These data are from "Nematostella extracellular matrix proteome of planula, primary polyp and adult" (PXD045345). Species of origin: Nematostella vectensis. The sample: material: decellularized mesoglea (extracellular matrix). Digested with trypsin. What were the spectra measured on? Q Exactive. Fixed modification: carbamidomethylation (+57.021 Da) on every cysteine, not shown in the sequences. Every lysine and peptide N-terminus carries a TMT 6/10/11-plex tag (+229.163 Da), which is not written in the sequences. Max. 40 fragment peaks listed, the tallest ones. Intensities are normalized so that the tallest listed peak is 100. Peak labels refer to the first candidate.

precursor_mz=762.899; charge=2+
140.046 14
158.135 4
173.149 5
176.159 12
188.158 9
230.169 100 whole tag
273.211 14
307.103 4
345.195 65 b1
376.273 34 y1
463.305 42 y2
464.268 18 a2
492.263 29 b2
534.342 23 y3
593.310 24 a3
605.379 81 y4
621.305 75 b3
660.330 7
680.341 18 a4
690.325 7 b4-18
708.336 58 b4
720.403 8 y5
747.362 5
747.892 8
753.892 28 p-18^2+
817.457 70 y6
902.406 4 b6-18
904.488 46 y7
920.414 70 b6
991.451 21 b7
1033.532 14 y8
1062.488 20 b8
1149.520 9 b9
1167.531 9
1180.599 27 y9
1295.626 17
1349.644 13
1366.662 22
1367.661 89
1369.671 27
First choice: DFESPDAASK 99%
Chemical formula: C61[13C]8H107N13[15N]2O23
Theoretical neutral mass: 1523.7873 Da
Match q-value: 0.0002
Protein match: Nucleolar protein 58 (NEMVEDRAFT_v1g238448, A7RI45)
Location: 31-40
Precursor neutral mass: 1523.783 Da